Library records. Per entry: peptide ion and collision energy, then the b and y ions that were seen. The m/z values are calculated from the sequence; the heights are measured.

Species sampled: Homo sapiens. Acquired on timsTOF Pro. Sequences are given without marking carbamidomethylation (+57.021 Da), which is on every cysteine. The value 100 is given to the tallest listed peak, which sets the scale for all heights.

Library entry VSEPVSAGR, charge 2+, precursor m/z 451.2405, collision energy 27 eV
390.210	44	y4
489.278	35	y5
586.331	100	y6
715.373	35	y7
727.362	19	b8
802.405	82	y8

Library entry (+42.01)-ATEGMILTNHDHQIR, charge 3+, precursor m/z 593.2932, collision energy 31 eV
288.203	33	y2
416.262	73	y3
510.752	62	y8++
553.320	39	y4
567.294	70	y9++
623.836	67	y10++
668.347	100	y5
689.356	49	y11++
717.867	40	y12++
782.388	71	y13++
805.406	31	y6
859.423	30	b8
1020.497	34	y8
1133.581	35	y9

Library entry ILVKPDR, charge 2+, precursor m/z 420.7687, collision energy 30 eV
290.146	12	y2
387.199	100	y3
515.294	28	y4
551.392	16	b5
614.362	70	y5
727.446	16	y6

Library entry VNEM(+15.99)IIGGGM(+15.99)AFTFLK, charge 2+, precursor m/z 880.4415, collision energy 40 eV
490.197	77	b4
508.313	85	y4
603.281	100	b5
655.381	70	y5
716.365	38	b6
930.475	63	y8
987.497	70	y9
1044.518	72	y10
1157.602	73	y11
1270.686	55	y12

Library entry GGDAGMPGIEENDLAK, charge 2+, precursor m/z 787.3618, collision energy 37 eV
230.077	55	b3
446.261	43	y4
489.176	76	b6
586.229	43	b7
643.250	32	b8
689.346	46	y6
756.334	36	b9
931.473	31	y8
988.495	30	y9
1085.547	100	y10
1273.609	52	y12

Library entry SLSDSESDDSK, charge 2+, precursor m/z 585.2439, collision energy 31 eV
464.199	41	y4
551.231	38	y5
767.305	21	y7
882.332	34	y8
936.343	13	b9
969.364	100	y9

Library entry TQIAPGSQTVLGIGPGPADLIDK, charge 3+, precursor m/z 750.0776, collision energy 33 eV
230.114	35	b2
343.198	31	b3
386.216	82	y7++
414.235	45	b4
463.253	62	y9++
488.308	75	y4
491.764	99	y10++
655.341	60	b7
771.425	51	y7
783.400	52	b8
828.446	35	y8
884.447	53	b9
925.499	100	y9
953.518	58	y20++
982.520	36	y10
983.516	37	b10
1095.604	65	y11
1096.600	41	b11
1152.626	70	y12
1153.621	57	b12
1266.705	24	b13

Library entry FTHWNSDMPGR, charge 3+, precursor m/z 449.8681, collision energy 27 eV
329.193	41	y3
386.182	57	b3
460.234	32	y4
510.206	4	b8++
550.241	39	y9++
575.261	100	y5
662.293	31	y6
686.305	32	b5
776.336	40	y7
888.363	36	b7